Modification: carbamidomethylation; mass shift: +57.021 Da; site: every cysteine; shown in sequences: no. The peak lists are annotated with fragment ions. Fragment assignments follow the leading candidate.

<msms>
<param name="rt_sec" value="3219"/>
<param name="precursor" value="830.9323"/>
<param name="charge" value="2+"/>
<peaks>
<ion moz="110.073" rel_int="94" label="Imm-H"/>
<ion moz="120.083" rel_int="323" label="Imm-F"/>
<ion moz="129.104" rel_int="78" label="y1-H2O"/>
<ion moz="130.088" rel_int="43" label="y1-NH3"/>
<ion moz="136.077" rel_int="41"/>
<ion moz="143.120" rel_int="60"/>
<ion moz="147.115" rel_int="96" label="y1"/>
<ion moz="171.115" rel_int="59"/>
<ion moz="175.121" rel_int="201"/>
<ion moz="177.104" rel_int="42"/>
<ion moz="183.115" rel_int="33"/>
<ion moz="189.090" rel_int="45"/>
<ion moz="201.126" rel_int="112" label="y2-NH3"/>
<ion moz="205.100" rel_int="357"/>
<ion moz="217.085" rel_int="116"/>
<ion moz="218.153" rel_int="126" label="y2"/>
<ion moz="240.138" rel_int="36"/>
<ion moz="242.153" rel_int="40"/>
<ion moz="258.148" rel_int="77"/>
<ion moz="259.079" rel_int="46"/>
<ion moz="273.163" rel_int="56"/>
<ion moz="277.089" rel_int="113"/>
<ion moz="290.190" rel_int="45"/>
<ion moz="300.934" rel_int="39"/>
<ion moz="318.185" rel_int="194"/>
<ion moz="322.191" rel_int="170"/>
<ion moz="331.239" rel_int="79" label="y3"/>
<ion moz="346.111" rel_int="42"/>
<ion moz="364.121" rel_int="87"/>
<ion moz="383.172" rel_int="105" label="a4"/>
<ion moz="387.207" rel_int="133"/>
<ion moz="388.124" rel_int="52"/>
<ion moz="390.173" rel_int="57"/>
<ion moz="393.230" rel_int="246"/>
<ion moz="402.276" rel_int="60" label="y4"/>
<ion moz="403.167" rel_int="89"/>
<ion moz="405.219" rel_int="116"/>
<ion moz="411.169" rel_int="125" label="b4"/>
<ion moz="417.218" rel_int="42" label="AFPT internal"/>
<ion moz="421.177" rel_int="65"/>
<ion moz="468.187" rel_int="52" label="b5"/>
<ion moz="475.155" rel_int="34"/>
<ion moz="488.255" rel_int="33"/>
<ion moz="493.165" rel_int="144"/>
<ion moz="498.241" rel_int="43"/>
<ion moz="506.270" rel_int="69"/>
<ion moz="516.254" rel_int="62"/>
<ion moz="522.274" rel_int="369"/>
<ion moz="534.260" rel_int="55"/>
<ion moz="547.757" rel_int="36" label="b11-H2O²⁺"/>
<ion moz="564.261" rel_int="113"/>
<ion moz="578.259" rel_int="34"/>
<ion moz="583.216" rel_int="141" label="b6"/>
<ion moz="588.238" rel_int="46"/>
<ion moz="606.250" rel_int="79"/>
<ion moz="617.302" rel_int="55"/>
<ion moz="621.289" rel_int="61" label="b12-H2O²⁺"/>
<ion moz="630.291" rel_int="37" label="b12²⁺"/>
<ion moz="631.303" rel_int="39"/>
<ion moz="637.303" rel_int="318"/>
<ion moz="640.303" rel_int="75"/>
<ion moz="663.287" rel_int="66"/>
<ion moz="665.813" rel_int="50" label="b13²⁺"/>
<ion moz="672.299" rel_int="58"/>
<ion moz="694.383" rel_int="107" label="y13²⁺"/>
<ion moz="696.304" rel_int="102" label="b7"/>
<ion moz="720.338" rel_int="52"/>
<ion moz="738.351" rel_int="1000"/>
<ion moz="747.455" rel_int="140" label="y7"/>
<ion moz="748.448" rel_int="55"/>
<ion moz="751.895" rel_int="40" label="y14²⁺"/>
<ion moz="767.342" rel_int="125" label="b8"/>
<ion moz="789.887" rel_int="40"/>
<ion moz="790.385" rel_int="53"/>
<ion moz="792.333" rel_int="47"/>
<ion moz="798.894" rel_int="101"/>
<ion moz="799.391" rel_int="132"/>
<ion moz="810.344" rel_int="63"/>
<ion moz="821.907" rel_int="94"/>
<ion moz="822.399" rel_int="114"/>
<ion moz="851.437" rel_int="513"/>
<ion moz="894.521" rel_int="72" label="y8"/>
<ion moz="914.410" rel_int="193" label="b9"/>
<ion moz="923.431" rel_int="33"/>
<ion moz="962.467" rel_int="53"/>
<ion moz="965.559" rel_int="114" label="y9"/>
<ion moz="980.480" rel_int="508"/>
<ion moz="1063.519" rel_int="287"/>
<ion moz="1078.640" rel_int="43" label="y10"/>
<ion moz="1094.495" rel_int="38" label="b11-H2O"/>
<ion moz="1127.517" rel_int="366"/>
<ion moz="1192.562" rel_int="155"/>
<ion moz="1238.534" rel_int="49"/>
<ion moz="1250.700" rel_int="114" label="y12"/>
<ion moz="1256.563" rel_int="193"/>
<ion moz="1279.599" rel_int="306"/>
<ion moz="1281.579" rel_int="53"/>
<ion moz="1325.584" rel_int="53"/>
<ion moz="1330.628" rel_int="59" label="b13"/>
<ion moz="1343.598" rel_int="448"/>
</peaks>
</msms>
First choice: SADHGDIAFPTFALAK (confidence 0.99)
Modifications: none; Molecular formula: C76H113N19O23; Mass error: +14.7 ppm; Share of listed intensity explained: 24%; Bonds covered: 12 of 15; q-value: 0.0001; Protein: Arginine--tRNA ligase (argS, A0AAW9K761); Position in protein: 33-48; Neutral mass: 1659.850 Da; Order not fixed by the main ion series: S1-A2, P10-F12
Likely co-fragmented peptide: FGISEM[+15.9949]EITDEAFR (2+), giving y1 175.12, b2 205.10, b3 318.19, y2 322.19, y3 393.23, b4 405.22, y4 522.27, b5 534.26, y5 637.30, y6 738.35, b7 810.34, y7 851.44, b8 923.43, y8 980.48, y9 1127.52, y10 1256.56, y11 1343.60

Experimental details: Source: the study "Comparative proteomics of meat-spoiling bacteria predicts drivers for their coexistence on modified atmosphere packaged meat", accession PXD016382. Recorded for this sample: material: bacterial cells; medium: meat simulation medium; time: exponential growth phase. For digestion, trypsin was used. Spectra were acquired by HCD fragmentation; the instrument was Q Exactive HF-X.